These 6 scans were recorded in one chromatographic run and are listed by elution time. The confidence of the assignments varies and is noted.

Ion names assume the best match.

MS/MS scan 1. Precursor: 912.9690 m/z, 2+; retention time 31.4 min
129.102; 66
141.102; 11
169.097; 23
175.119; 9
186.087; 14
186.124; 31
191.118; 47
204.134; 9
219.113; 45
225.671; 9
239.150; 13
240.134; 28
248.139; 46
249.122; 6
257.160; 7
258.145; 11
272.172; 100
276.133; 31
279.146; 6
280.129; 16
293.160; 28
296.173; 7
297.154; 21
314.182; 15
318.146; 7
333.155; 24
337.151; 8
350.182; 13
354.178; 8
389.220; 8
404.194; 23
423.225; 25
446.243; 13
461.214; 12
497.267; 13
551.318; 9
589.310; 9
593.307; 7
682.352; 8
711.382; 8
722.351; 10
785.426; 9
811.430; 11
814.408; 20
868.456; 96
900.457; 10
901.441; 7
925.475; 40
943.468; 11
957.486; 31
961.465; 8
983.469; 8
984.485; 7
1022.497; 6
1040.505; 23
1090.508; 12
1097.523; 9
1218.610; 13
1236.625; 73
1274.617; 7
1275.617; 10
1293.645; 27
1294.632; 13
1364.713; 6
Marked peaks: no assignments
Match: not identified

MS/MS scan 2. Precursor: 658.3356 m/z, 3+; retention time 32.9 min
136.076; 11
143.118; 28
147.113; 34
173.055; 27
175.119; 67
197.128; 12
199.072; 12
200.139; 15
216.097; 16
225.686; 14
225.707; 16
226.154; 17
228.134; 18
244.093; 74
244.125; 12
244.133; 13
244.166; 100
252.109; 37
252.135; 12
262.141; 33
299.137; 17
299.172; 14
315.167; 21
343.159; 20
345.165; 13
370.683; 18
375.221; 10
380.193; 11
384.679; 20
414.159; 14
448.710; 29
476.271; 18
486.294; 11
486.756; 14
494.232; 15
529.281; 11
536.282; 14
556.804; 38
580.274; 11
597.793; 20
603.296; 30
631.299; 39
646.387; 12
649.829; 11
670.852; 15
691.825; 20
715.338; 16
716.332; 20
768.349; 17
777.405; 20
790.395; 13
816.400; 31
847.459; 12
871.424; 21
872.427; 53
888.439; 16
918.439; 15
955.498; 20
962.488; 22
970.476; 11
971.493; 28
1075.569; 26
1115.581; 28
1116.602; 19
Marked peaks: 147.113 y1 +K; 262.141 y2 +D; 375.221 y3 +L; 476.271 y4 +T; 646.387 y6 +GL; 777.405 y7 +M; 962.488 y9 +GQ; 1075.569 y10 +L; 670.852 y12++ +HQ; 252.109 b2 +HN; 494.232 b4 +LE; 631.299 b5 +H; 768.349 b6 +H; 384.679 b6++; 448.710 b7++ +Q; 597.793 b10++ +LGQ; 691.825 b12++ +MG; 244.133 y2-H2O; 888.439 y8-NH3; 529.281 y10-H2O++; 603.296 a5; 299.172 internal QLG; 380.193 internal LEH
Match: HNLEHHQLGQMGLTLDK as its M+2 isotope
Probability correct: 0.99

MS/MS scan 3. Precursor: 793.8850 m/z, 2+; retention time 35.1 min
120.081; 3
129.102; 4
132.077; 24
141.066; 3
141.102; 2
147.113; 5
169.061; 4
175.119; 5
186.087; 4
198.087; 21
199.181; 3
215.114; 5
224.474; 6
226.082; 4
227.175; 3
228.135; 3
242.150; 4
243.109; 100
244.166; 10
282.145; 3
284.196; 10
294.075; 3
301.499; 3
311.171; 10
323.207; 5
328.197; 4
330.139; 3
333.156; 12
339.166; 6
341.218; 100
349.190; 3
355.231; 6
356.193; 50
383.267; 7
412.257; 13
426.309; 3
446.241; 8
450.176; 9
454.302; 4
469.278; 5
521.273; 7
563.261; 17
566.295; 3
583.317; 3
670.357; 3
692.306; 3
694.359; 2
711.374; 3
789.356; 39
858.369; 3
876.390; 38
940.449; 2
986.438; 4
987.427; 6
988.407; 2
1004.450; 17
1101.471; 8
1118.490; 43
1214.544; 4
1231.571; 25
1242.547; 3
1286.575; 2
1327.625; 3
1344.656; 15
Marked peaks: 294.075 y2 +DC[Carbamidomethyl]; 450.176 y3 +R; 563.261 y4 +L; 692.306 y5 +E; 789.356 y6 +P; 876.390 y7 +S; 1004.450 y8 +Q; 1118.490 y9 +N; 1231.571 y10 +L; 1344.656 y11 +L; 243.109 b2 +[Carbamidomethyl]-GQ; 356.193 b3 +L; 469.278 b4 +L; 583.317 b5 +N; 711.374 b6 +Q; 986.438 y8-H2O; 987.427 y8-NH3; 1101.471 y9-NH3; 1214.544 y10-NH3; 1327.625 y11-NH3; 226.082 b2-NH3; 339.166 b3-NH3; 566.295 b5-NH3; 694.359 b6-NH3; 215.114 a2; 328.197 a3; 199.181 internal LL-CO; 227.175 internal LL; 228.135 internal LN; 242.150 internal QL; 330.139 internal NQS; 341.218 internal LLN; 355.231 internal QLL
Match: [Carbamidomethyl]-GQLLNQSPELRDC[Carbamidomethyl]
Probability correct: 0.60
Also possible: anything else, 0.40

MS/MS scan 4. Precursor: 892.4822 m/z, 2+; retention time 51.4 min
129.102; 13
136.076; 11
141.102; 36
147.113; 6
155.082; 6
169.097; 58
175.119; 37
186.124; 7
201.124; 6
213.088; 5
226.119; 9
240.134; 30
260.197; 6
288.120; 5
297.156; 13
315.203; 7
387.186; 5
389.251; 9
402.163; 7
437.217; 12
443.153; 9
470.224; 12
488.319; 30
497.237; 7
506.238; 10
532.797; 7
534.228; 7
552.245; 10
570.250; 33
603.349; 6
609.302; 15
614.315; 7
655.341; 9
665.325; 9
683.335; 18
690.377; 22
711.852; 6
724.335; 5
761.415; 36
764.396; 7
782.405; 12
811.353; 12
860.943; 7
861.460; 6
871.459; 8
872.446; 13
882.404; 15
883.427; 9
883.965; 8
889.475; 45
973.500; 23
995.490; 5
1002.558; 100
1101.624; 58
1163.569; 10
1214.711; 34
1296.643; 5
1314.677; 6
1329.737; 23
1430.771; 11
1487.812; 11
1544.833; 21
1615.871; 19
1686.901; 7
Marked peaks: 175.119 y1 +R; 389.251 y3 +TL; 488.319 y4 +V; 603.349 y5 +D; 690.377 y6 +S; 761.415 y7 +A; 889.475 y8 +Q; 1002.558 y9 +L; 1101.624 y10 +V; 1214.711 y11 +L; 1329.737 y12 +D; 1487.812 y14 +GT; 1544.833 y15 +G; 1615.871 y16 +A; 1686.901 y17 +A; 169.097 b2 +PA; 240.134 b3 +A; 297.156 b4 +G; 570.250 b7 +GTD; 683.335 b8 +L; 782.405 b9 +V; 1296.643 b14; 871.459 y8-H2O; 872.446 y8-NH3; 437.217 b6-H2O; 552.245 b7-H2O; 665.325 b8-H2O; 764.396 b9-H2O; 141.102 a2; 655.341 a8; 883.965 precursor-NH3++; 201.124 internal VT; 387.186 internal GTDL; 402.163 internal QASD
Match: PAAGGTDLVLQASDVTLR
Probability correct: 0.99

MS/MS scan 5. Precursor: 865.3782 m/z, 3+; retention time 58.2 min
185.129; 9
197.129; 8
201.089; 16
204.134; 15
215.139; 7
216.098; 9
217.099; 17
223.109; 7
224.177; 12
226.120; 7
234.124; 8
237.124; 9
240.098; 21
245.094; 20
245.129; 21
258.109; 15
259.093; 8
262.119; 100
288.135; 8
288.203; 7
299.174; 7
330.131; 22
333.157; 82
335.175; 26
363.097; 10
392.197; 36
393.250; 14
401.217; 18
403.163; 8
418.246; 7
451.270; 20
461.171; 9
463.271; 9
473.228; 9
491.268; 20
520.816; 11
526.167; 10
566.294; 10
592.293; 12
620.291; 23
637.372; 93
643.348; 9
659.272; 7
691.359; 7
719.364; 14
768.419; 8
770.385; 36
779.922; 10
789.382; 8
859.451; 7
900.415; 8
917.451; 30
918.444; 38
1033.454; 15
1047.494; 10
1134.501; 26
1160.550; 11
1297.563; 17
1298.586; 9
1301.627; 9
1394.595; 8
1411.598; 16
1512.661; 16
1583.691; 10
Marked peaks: 288.203 y2 +LR; 451.270 y3 +Y; 566.294 y4 +D; 770.385 y6 +GF; 917.451 y7 +F; 1160.550 y9 +NE; 258.109 b2 +EQ; 240.098 b2-H2O; 403.163 b3-H2O
Match: EQYSC[Carbamidomethyl]DITYGTNNEFGFDYLR as its M+2 isotope
Probability correct: 0.90

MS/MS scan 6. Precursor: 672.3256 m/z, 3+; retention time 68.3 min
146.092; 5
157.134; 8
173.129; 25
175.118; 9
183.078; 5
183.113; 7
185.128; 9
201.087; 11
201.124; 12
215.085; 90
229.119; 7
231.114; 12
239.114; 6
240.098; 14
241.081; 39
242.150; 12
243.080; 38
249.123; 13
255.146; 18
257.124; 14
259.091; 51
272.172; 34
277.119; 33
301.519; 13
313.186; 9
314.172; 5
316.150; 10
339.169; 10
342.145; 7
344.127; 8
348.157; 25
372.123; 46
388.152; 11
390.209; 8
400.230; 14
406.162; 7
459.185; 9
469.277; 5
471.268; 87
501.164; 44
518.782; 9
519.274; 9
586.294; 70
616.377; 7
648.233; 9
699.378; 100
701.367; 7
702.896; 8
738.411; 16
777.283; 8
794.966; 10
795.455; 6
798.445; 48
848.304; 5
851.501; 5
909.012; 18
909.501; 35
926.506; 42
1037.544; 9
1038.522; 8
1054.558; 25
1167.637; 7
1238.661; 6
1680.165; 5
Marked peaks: 175.118 y1 +R; 272.172 y2 +P; 400.230 y3 +Q; 471.268 y4 +A; 586.294 y5 +D; 699.378 y6 +L; 798.445 y7 +V; 926.506 y8 +Q; 1054.558 y9 +Q; 1167.637 y10 +L; 243.080 b2 +C[Pyro-carbamidomethyl]V; 372.123 b3 +E; 501.164 b4 +E; 648.233 b5 +F; 777.283 b6 +E; 848.304 b7 +A; 255.146 y2-NH3; 1037.544 y9-NH3; 518.782 y9-H2O++; 519.274 y9-NH3++; 215.085 a2; 344.127 a3; 157.134 internal AL-CO; 183.078 internal EA-H2O; 185.128 internal AL; 201.087 internal EA; 201.124 internal VE-CO; 229.119 internal VE; 241.081 internal EE-H2O; 242.150 internal LQ; 249.123 internal EF-CO; 257.124 internal QQ; 259.091 internal EE; 277.119 internal EF; 313.186 internal ALQ; 314.172 internal EAL; 348.157 internal FEA; 388.152 internal EEF-H2O; 406.162 internal EEF; 469.277 internal LQQV
Match: C[Pyro-carbamidomethyl]VEEFEALQQVLDAQPR
Probability correct: 0.75
Also possible: anything else, 0.25

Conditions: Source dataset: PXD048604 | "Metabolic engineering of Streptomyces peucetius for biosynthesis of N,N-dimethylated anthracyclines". The analysed material came from Streptomyces peucetius subsp. caesius. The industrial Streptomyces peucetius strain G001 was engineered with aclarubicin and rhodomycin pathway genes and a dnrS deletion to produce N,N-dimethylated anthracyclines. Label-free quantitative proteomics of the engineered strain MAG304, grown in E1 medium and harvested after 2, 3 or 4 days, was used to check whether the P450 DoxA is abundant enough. The peptides come from proteins digested with trypsin. Fragmentation was carried out by HCD, with Q Exactive HF as the instrument.